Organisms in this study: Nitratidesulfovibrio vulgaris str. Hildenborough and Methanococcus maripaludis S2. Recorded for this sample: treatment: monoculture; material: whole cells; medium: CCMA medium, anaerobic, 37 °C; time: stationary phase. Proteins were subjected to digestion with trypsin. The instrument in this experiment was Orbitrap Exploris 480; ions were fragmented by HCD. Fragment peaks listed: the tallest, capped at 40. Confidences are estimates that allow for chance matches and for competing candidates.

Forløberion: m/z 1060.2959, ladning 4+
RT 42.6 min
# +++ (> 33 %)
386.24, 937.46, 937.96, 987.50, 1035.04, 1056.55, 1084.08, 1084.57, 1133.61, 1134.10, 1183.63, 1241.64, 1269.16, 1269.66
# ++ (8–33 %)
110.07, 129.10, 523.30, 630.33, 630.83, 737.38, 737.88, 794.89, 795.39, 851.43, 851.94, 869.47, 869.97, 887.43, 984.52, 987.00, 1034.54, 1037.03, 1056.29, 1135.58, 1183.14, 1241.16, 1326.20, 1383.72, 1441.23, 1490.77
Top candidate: STLGPKGMDKMLVDDLGDVVVTNDGVTILREMSVEHPAAK
Probability: 90%
Backbone bonds with an ion: 12 of 39; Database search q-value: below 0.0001
Labelled peaks:
m/z 110.07: imm(H)
m/z 129.10: y(1)-H2O+
m/z 386.24: y(4)+
m/z 523.30: y(5)+
m/z 630.33: b(12)++
m/z 630.83: b(12)++ M+1
m/z 737.38: b(14)++
m/z 737.88: b(14)++ M+1
m/z 794.89: b(15)++
m/z 795.39: b(15)++ M+1
m/z 851.43: b(16)++
m/z 851.94: b(16)++ M+1
m/z 869.47: y(16)++
m/z 869.97: y(16)++ M+1
m/z 887.43: b(9)+
m/z 937.46: b(18)++
m/z 937.96: b(18)++ M+1
m/z 987.00: b(19)++
m/z 987.50: b(19)++ M+1
m/z 1034.54: y(19)++
m/z 1035.04: y(19)++ M+1
m/z 1084.08: y(20)++
m/z 1133.61: y(21)++
m/z 1134.10: y(21)++ M+1
m/z 1183.14: y(22)++
m/z 1183.63: y(22)++ M+1
m/z 1241.64: b(12)-H2O+
m/z 1269.16: y(24)++
m/z 1269.66: y(24)++ M+1